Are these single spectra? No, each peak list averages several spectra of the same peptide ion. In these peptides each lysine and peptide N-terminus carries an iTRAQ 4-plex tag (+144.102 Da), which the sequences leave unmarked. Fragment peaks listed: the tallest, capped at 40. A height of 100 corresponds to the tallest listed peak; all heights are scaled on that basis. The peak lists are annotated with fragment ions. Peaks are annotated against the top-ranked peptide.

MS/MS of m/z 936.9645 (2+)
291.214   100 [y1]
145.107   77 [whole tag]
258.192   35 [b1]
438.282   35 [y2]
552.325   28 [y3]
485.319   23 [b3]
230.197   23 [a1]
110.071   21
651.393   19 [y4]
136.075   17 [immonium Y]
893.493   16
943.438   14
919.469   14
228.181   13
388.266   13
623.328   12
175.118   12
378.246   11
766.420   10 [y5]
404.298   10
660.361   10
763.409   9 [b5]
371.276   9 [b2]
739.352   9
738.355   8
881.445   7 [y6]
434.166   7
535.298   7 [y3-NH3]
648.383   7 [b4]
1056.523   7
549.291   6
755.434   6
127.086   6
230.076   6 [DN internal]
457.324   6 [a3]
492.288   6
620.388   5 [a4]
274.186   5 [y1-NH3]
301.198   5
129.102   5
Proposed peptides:
1. LLNYDNDDDVNFK (confident, 99%)
PTMs: only the fixed ones | Bond coverage: 11 of 12 | Residues whose order the peaks leave open: N6-D7

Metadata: The sample was sourced from Plasmodium falciparum. Fragmentation technique: HCD.